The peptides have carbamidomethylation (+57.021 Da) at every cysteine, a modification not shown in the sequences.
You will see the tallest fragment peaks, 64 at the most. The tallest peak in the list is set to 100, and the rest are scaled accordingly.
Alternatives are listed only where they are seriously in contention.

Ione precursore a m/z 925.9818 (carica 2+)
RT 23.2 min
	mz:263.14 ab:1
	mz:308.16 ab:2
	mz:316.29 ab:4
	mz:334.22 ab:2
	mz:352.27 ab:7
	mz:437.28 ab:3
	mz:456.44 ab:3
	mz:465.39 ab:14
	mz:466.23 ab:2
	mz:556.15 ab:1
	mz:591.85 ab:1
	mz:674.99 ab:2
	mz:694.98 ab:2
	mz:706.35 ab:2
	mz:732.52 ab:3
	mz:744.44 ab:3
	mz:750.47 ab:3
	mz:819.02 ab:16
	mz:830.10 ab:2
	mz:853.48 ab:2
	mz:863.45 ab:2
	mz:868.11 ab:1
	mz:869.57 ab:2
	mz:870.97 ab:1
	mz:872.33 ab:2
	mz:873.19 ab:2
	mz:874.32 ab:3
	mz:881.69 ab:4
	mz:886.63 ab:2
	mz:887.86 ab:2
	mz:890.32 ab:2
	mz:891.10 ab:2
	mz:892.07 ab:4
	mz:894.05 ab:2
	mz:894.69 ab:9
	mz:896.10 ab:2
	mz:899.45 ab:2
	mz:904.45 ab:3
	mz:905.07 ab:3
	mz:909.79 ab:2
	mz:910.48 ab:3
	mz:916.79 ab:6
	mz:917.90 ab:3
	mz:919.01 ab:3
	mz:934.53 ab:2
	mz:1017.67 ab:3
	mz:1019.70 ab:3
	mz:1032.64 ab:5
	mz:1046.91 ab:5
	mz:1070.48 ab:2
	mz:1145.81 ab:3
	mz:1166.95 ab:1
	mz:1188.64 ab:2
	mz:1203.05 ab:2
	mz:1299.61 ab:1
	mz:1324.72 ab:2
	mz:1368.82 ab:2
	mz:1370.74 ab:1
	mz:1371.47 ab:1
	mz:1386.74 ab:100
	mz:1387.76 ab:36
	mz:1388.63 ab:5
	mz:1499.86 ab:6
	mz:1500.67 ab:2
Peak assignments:
b3-H2O	334.22
b3	352.27
a4	437.28
b4	465.39
b4 M+1	466.23
y5	706.35
y13^2	750.47
y14^2	819.02
b10	1017.67
y8	1032.64
b11	1145.81
y12-H2O	1368.82
y12	1386.74
y12 M+1	1387.76
y13	1499.86
y13 M+1	1500.67
Proposed sequence: ITHIPTGVVVQCQNER [firm, 99%]
Mods: only the fixed ones
Molecular formula: C78H131N25O25S
Calculated monoisotopic mass: 1849.9469 Da
Cleavages seen: 6 of 15
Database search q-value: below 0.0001
Species: Eubacterium limosum
Neutral mass: 1849.949 Da
Order not fixed by the main ion series: I1-T2, P5-V8, C12-R16

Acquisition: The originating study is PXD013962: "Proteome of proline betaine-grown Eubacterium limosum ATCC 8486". The origin of the sample is Eubacterium limosum. Proteolysis: trypsin. MS used: Orbitrap Fusion. MS2 resolution: low (0.5 m/z tolerance).